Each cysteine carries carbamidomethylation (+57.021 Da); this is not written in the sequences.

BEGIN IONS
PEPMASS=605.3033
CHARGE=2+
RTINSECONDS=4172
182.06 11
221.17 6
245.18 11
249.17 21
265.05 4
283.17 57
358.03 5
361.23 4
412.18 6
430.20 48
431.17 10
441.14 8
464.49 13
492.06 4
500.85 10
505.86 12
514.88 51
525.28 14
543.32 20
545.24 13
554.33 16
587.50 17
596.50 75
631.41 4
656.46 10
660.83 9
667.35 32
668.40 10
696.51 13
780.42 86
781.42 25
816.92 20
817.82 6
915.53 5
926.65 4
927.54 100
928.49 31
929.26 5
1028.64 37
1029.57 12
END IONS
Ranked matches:
  MHDGLLLFTY [near certain]
Mods: none
Elemental formula: C57H84N12O15S
Theoretical neutral mass: 1208.5900 Da
Share of listed intensity explained: 80%
Cleavages seen: 6 of 9
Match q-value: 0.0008
Measured neutral mass: 1208.592 Da
Residues whose order the peaks leave open: M1-G4
Matched peaks: 182.06 y1+; 265.05 y2-H2O+; 283.17 y2+; 412.18 y3-H2O+; 430.20 y3+; 431.17 y3+ isotope; 441.14 b4+; 464.49 b8++; 514.88 b9++; 525.28 y4-H2O+; 543.32 y4+; 554.33 b5+; 596.50 parent-H2O++; 656.46 y5+; 667.35 b6+; 668.40 b6+ isotope; 780.42 b7+; 781.42 b7+ isotope; 927.54 b8+; 928.49 b8+ isotope; 1028.64 b9+; 1029.57 b9+ isotope

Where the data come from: Taxonomy: Cutibacterium granulosum DSM 20700. The digest was prepared with trypsin. The instrument in this experiment was Orbitrap Fusion Lumos; ions were fragmented by CID. Expect fragment mass errors of up to 0.5 m/z.